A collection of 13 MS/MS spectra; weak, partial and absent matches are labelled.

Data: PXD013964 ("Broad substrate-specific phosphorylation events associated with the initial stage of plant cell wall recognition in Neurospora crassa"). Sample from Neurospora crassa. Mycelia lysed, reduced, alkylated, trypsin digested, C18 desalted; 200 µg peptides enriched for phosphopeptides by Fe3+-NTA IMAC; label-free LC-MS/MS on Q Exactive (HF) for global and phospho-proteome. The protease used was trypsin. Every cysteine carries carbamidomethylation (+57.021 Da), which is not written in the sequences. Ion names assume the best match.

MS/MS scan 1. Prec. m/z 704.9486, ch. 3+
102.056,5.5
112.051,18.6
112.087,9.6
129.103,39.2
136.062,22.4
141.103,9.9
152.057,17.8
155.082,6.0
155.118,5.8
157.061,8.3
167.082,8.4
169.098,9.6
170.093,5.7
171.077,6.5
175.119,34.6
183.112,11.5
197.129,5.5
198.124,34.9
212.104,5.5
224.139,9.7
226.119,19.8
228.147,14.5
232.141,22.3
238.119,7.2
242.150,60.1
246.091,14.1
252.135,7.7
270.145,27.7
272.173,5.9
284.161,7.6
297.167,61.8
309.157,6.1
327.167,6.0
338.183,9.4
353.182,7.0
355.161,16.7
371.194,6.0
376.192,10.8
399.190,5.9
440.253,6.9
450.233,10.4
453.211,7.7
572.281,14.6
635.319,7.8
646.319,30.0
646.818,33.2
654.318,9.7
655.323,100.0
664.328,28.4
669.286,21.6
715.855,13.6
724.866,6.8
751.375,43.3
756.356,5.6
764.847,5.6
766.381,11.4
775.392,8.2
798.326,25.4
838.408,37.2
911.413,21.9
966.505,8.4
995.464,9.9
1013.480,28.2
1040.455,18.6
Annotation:
m/z 175.119: y1 +R
m/z 453.211: y3 +YD
m/z 669.286: y5 +SE
m/z 798.326: y6 +E
m/z 911.413: y7 +I
m/z 1040.455: y8 +E
m/z 102.056: imm E
m/z 112.087: imm R-NH3
What it could be:
1. AFNHRT(+79.97)S(+79.97)VEIESEYDR [probable, 90%]

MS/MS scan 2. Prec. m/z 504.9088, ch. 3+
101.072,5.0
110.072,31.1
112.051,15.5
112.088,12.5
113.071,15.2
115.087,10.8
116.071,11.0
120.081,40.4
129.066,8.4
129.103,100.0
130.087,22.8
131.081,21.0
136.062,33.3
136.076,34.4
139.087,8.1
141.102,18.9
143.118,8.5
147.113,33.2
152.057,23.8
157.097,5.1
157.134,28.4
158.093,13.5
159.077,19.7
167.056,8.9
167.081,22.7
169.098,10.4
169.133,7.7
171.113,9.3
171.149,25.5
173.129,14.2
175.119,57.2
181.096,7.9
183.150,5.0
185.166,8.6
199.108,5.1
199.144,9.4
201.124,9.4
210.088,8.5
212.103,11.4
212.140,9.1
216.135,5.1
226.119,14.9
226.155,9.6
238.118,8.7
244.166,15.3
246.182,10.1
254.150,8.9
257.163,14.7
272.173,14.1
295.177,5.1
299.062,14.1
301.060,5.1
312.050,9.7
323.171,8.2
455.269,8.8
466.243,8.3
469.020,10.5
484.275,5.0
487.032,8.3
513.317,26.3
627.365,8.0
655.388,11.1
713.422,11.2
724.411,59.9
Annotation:
m/z 175.119: y1 +R
m/z 513.317: y4 +PQL
m/z 257.163: y4^2+
m/z 627.365: y5 +N
m/z 724.411: y6 +P
m/z 159.077: b2 +AS
m/z 158.093: y1-NH3
m/z 131.081: a2
m/z 101.072: imm Q
m/z 112.088: imm R-NH3
m/z 120.081: imm F
What it could be:
1. ASS(+79.97)FTSKPNPQLR [possible, 40%]
2. ASSFT(+79.97)SKPNPQLR [unlikely, 25%]
3. ASSFTS(+79.97)KPNPQLR [unlikely, 20%]
4. AS(+79.97)SFTSKPNPQLR [unlikely, 5%]

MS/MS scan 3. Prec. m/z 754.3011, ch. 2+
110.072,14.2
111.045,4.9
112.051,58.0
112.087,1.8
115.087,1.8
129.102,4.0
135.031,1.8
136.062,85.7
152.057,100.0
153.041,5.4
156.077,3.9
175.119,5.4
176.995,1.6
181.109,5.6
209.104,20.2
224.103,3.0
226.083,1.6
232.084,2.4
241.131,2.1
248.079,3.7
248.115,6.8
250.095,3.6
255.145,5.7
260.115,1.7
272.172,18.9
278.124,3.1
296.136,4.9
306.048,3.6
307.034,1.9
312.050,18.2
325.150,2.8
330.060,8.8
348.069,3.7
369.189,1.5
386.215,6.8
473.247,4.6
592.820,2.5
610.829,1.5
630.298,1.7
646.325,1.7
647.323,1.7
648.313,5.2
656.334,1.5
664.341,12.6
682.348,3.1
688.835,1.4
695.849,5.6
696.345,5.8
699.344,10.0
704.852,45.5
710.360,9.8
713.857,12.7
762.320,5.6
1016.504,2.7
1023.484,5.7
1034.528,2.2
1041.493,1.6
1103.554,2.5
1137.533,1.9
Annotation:
m/z 175.119: y1 +R
m/z 272.172: y2 +P
m/z 762.320: y6
m/z 209.104: b2 +HA
m/z 255.145: y2-NH3
m/z 664.341: y6-H3PO4
m/z 1034.528: y10-H3PO4
m/z 278.124: b3-H3PO4
m/z 648.313: b7-H3PO4
m/z 181.109: a2
m/z 110.072: imm H
m/z 112.087: imm R-NH3
What it could be:
1. HAS(+79.97)PTATPPES(+79.97)PR [possible, 55%]
2. HASPTAT(+79.97)PPES(+79.97)PR [unlikely, 20%]
3. HASPT(+79.97)ATPPES(+79.97)PR [unlikely, 10%]

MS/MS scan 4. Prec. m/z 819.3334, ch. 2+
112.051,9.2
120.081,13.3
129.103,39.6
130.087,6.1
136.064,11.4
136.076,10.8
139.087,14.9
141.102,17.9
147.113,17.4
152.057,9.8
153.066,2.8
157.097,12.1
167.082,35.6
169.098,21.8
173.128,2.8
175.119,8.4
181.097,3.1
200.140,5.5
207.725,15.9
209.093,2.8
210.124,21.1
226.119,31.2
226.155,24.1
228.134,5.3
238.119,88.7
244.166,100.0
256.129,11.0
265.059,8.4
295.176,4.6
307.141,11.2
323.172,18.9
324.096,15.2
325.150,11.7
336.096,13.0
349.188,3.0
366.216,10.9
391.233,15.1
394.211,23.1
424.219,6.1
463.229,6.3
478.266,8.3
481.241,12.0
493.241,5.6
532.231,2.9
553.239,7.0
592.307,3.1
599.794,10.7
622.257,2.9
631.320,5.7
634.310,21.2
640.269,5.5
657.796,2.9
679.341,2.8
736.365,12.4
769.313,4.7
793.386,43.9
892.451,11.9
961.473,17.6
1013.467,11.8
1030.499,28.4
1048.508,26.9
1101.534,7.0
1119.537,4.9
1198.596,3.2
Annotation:
m/z 147.113: y1 +K
m/z 244.166: y2 +P
m/z 391.233: y3 +F
m/z 478.266: y4 +S
m/z 592.307: y5 +N
m/z 679.341: y6 +S
m/z 736.365: y7 +G
m/z 793.386: y8 +G
m/z 892.451: y9 +V
m/z 657.796: y13^2+
m/z 157.097: b2 +GV
m/z 324.096: b3 +S(+79.97)
m/z 130.087: y1-NH3
m/z 226.155: y2-H2O
m/z 961.473: y10-H3PO4
m/z 1048.508: y11-H3PO4
m/z 1119.537: y12-H3PO4
m/z 139.087: b2-H2O
m/z 226.119: b3-H3PO4
m/z 323.172: b4-H3PO4
m/z 394.211: b5-H3PO4
m/z 481.241: b6-H3PO4
m/z 129.103: a2
m/z 141.102: internal PA-CO
m/z 169.098: internal PA
m/z 238.119: internal PAS-H2O
m/z 256.129: internal PAS
m/z 265.059: internal S(+79.97)P
m/z 336.096: internal S(+79.97)PA
m/z 120.081: imm F
What it could be:
1. GVS(+79.97)PASS(+79.97)VGGSNSFPK [confident, 98%]

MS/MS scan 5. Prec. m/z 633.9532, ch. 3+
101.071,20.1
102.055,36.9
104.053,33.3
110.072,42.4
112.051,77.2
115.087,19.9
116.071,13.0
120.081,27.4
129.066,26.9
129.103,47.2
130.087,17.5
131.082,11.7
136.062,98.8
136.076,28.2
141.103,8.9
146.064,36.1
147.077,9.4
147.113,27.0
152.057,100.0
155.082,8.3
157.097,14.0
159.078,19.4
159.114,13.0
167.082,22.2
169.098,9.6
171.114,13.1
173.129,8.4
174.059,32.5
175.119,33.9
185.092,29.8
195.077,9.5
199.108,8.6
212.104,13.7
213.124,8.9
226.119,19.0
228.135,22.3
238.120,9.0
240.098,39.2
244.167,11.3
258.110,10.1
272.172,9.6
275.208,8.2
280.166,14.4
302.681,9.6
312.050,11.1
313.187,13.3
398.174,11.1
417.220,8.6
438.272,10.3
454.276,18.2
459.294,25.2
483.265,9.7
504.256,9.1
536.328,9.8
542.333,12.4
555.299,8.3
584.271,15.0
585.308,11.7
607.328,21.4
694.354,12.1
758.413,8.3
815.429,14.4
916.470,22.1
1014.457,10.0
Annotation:
m/z 147.113: y1 +K
m/z 275.208: y2 +K
m/z 459.294: y4 +PS
m/z 1014.457: y9
m/z 174.059: b1 +(+42.01)-M
m/z 129.103: y1-H2O
m/z 130.087: y1-NH3
m/z 542.333: y5-H3PO4
m/z 758.413: y7-H3PO4
m/z 815.429: y8-H3PO4
m/z 916.470: y9-H3PO4
m/z 607.328: y12-H3PO4^2+
m/z 146.064: a1
m/z 101.071: imm Q
m/z 102.055: imm E
m/z 104.053: imm M
What it could be:
1. (+42.01)-MEQGTPSITGSET(+79.97)PSKK [probable, 90%]

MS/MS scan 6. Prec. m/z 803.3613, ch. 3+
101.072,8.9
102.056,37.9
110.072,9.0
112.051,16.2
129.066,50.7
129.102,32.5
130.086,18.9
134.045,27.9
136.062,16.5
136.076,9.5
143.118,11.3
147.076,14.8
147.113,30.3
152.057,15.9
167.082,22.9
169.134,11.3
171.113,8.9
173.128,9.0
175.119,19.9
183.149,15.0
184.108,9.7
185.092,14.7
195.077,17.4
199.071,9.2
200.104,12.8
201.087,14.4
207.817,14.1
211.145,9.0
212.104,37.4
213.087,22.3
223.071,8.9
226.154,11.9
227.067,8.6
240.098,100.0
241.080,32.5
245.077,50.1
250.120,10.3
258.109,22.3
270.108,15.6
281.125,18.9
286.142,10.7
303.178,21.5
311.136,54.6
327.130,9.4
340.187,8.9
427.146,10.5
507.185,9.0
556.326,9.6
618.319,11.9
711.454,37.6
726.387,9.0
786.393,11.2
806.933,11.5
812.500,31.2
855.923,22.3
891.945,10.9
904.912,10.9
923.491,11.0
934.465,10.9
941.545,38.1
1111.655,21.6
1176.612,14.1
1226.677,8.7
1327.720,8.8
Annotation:
m/z 147.113: y1 +K
m/z 711.454: y6
m/z 812.500: y7 +T
m/z 941.545: y8 +E
m/z 1111.655: y10 +GI
m/z 556.326: y10^2+
m/z 1226.677: y11 +D
m/z 1327.720: y12 +T
m/z 786.393: y14^2+ +DE
m/z 891.945: y16^2+ +PN
m/z 258.109: b2 +EQ
m/z 129.102: y1-H2O
m/z 130.086: y1-NH3
m/z 240.098: b2-H2O
m/z 241.080: b2-NH3
m/z 311.136: b3-H2O
m/z 102.056: a1
m/z 286.142: internal DGI
m/z 327.130: internal PND
m/z 101.072: imm Q
What it could be:
1. EQAES(+79.97)PNDETDGIETPRPTIK as its M+1 isotope [probable, 90%]

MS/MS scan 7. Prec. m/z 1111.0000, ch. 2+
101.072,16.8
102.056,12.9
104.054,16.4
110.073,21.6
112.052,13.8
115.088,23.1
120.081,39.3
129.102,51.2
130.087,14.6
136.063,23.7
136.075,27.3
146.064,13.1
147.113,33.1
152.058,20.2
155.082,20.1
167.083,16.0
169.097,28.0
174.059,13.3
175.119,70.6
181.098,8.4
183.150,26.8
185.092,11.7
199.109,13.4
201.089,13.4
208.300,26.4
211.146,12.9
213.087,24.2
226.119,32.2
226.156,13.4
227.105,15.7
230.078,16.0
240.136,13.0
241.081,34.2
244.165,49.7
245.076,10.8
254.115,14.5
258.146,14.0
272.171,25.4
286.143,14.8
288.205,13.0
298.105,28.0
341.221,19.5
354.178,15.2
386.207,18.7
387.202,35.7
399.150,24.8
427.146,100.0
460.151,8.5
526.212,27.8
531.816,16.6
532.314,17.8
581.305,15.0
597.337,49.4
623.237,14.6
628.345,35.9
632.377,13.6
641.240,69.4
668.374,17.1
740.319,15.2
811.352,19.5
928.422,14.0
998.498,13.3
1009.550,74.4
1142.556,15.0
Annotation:
m/z 175.119: y1 +R
m/z 387.202: y3 +PD
m/z 597.337: y5 +PI
m/z 668.374: y6 +A
m/z 1009.550: y9 +PPF
m/z 120.081: imm F
What it could be:
1. DAGPLSAGSSSS(+79.97)DPPFAPIPDR [unlikely, 15%]
2. DAGPLSAGSSS(+79.97)SDPPFAPIPDR [unlikely, 15%]
3. DAGPLSAGSS(+79.97)SSDPPFAPIPDR [unlikely, 10%]
4. DAGPLSAGS(+79.97)SSSDPPFAPIPDR [unlikely, 10%]

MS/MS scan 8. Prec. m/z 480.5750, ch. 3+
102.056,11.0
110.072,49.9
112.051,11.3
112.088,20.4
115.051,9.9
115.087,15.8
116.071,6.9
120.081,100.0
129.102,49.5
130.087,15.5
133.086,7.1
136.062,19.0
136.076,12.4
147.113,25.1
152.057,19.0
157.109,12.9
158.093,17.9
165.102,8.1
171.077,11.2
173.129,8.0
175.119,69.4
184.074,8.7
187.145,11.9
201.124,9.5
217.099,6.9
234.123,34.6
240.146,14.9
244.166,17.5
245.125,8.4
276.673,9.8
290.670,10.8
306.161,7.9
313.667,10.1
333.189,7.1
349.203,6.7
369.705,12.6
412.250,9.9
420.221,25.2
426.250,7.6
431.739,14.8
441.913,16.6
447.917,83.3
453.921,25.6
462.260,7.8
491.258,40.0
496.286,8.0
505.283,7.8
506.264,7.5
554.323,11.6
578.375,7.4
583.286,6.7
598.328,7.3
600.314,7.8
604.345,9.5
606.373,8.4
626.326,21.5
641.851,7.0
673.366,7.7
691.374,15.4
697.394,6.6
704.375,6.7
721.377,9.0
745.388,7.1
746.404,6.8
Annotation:
m/z 175.119: y1 +R
m/z 333.189: y3 +AS
m/z 420.221: y4 +S
m/z 491.258: y5 +A
m/z 604.345: y6 +I
m/z 691.374: y7 +S
m/z 157.109: b2^2+ +RR
m/z 158.093: y1-NH3
m/z 245.125: y2-NH3
m/z 673.366: y7-H2O
m/z 745.388: y8-NH3
m/z 240.146: b4-H3PO4^2+
m/z 290.670: b5-H3PO4^2+
m/z 369.705: b7-H3PO4^2+
m/z 426.250: b8-H3PO4^2+
m/z 505.283: b10-H3PO4^2+
m/z 447.917: p-H3PO4^3+
m/z 112.088: imm R-NH3
What it could be:
1. RRPS(+79.97)TASIASASR [probable, 90%]
2. RRPST(+79.97)ASIASASR [unlikely, 5%]

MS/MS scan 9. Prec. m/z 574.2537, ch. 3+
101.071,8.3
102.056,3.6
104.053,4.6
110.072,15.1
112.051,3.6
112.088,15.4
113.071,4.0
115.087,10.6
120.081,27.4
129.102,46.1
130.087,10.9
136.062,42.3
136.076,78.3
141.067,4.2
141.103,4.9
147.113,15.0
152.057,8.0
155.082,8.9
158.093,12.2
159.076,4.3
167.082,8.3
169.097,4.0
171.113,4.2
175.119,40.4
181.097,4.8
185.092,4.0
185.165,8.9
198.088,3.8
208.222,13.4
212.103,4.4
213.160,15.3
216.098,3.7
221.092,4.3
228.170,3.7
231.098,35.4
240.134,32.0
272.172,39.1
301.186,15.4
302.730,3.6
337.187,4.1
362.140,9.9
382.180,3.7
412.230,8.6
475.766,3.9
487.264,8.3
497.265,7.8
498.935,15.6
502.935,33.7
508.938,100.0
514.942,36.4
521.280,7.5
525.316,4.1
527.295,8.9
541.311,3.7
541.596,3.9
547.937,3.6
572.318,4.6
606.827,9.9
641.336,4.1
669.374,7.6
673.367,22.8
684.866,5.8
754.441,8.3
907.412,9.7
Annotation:
m/z 175.119: y1 +R
m/z 673.367: y7
m/z 337.187: y7^2+
m/z 487.264: y10^2+ +GSR
m/z 572.318: y12^2+ +VA
m/z 158.093: y1-NH3
m/z 606.827: y13-H3PO4^2+
m/z 541.596: p-H3PO4^3+
m/z 112.088: imm R-NH3
What it could be:
1. RSS(+79.97)S(+79.97)VAGSRPGLSGSR [possible, 45%]
2. RS(+79.97)SS(+79.97)VAGSRPGLSGSR [possible, 40%]
3. RS(+79.97)S(+79.97)SVAGSRPGLSGSR [unlikely, 5%]

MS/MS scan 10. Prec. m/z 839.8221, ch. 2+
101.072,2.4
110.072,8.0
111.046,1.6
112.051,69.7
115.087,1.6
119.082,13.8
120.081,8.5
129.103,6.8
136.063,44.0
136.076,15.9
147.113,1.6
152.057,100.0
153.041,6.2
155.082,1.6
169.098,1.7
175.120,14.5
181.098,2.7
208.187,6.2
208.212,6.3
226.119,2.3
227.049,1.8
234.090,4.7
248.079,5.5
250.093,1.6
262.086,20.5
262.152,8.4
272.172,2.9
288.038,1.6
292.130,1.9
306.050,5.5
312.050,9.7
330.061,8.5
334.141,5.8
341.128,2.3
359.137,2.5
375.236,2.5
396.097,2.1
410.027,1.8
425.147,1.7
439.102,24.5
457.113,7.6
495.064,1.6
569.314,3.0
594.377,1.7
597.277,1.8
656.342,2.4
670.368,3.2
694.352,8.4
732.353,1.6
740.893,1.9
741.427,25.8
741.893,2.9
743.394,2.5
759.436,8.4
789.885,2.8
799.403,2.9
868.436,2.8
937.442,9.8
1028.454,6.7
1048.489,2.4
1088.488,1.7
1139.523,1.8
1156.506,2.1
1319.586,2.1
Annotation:
m/z 175.120: y1 +R
m/z 262.152: y2 +S
m/z 375.236: y3 +I
m/z 569.314: y5 +GH
m/z 670.368: y6 +T
m/z 799.403: y7 +E
m/z 262.086: b2 +TC
m/z 425.147: b3 +Y
m/z 868.436: y8-H3PO4
m/z 1028.454: y9-H3PO4
m/z 1156.506: y10-H3PO4
m/z 1319.586: y11-H3PO4
m/z 234.090: a2
m/z 101.072: imm Q
m/z 110.072: imm H
m/z 136.076: imm Y
What it could be:
1. TCYQCS(+79.97)ETGHISR [confident, 99%]

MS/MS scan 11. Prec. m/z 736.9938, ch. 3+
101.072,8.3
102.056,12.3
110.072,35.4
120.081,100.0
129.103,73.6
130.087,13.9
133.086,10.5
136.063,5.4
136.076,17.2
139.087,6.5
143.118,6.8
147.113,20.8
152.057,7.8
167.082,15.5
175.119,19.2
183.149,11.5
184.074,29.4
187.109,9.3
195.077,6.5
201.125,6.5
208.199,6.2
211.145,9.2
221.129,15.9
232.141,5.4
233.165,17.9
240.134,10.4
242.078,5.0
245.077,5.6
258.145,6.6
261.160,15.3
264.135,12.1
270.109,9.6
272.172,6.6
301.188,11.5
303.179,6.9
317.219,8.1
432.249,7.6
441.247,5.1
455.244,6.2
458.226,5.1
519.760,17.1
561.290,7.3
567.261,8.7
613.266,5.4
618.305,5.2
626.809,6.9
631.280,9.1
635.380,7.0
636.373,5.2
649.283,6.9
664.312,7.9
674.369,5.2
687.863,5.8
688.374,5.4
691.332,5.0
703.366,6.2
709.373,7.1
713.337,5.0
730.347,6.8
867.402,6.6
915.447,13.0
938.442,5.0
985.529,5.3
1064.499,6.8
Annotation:
m/z 175.119: y1 +R
m/z 232.141: y2 +G
m/z 455.244: b9^2+
m/z 519.760: b10^2+ +E
m/z 626.809: b12^2+ +VD
m/z 691.332: b13^2+ +E
m/z 631.280: y6-H3PO4
m/z 730.347: y7-H3PO4
m/z 240.134: internal IGS-H2O
m/z 258.145: internal IGS
m/z 102.056: imm E
m/z 110.072: imm H
m/z 120.081: imm F
What it could be:
1. HGGRPIGSFEVDEVS(+79.97)SNEGR [possible, 45%]
2. HGGRPIGSFEVDEVSS(+79.97)NEGR [possible, 40%]

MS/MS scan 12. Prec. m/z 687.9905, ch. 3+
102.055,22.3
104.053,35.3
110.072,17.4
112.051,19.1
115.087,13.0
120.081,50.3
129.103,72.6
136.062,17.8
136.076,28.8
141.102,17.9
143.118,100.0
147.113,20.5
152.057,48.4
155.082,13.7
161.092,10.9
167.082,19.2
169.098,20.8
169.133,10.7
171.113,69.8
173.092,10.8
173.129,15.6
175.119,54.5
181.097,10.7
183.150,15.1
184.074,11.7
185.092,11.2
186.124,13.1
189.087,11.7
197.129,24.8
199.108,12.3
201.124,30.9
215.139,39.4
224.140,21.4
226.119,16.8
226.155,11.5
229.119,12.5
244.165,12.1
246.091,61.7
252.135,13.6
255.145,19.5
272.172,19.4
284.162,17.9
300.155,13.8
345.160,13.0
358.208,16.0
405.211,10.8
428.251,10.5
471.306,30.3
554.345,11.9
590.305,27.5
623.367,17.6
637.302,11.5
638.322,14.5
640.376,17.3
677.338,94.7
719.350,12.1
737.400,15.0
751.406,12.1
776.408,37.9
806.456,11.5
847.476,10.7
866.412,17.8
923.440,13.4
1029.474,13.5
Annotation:
m/z 175.119: y1 +R
m/z 272.172: y2 +P
m/z 590.305: y5 +GFN
m/z 677.338: y6 +S
m/z 776.408: y7 +V
m/z 171.113: b2 +LG
m/z 554.345: b6
m/z 255.145: y2-NH3
m/z 623.367: b7-H3PO4
m/z 143.118: a2
m/z 120.081: imm F
What it could be:
1. LGGGRIS(+79.97)PTS(+79.97)SIVSGFNPR [possible, 40%]
2. LGGGRIS(+79.97)PTSS(+79.97)IVSGFNPR [unlikely, 25%]
3. LGGGRIS(+79.97)PT(+79.97)SSIVSGFNPR [unlikely, 15%]

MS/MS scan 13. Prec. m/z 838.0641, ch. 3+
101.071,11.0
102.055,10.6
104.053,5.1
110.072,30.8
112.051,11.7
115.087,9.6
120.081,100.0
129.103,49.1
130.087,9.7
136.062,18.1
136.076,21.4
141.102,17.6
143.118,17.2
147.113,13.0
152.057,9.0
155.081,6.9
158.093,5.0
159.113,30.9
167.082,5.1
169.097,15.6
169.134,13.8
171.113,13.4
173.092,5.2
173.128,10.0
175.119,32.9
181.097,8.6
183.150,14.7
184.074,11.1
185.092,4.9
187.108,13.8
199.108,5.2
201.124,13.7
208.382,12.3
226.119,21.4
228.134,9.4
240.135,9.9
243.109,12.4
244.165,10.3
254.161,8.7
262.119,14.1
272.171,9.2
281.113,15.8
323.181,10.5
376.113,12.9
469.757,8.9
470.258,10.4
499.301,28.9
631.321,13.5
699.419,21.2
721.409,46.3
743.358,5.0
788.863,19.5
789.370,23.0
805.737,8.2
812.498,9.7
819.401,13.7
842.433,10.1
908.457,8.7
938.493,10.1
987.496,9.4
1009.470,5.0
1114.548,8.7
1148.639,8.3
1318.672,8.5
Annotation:
m/z 175.119: y1 +R
m/z 631.321: y6
m/z 938.493: y9 +PPL
m/z 469.757: y9^2+
m/z 1148.639: y11 +PL
m/z 721.409: y13^2+ +HR
m/z 187.108: b2 +SV
m/z 158.093: y1-NH3
m/z 1114.548: y22-H3PO4^2+
m/z 169.097: b2-H2O
m/z 226.119: b3-H2O
m/z 1009.470: b20-H2O^2+
m/z 159.113: a2
m/z 101.071: imm Q
m/z 102.055: imm E
m/z 110.072: imm H
m/z 470.258: y9^2+ 13C
What it could be:
1. SVGS(+79.97)EGTSNGDHRPLPPLPGQSSR [possible, 40%]
2. SVGSEGTS(+79.97)NGDHRPLPPLPGQSSR [unlikely, 25%]
3. SVGSEGT(+79.97)SNGDHRPLPPLPGQSSR [unlikely, 15%]
4. S(+79.97)VGSEGTSNGDHRPLPPLPGQSSR [unlikely, 10%]